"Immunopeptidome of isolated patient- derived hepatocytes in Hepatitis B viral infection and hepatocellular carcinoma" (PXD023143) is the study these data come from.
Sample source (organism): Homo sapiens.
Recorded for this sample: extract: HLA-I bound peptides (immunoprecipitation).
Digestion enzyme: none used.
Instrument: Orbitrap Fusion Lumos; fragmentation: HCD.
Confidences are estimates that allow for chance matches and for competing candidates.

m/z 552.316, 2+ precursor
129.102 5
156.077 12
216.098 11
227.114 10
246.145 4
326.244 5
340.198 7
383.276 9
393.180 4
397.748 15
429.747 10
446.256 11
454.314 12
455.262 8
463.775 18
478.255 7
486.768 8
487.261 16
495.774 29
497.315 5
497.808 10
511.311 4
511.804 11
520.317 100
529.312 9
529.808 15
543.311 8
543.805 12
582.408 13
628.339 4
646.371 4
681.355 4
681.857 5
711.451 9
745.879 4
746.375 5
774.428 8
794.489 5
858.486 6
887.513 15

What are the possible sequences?
RLIAKEM(ox)NI
Match probability: 0.99

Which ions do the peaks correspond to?
y2	246.145
b3	383.276
y3	393.180
b7++	429.747
b4	454.314
b8-NH3++	478.255
b8++	486.768
precursor-CH4SO++	520.317
precursor-H2O++	543.311
precursor-NH3++	543.805
b5	582.408
b6	711.451
b7-CH4SO	794.489
b7	858.486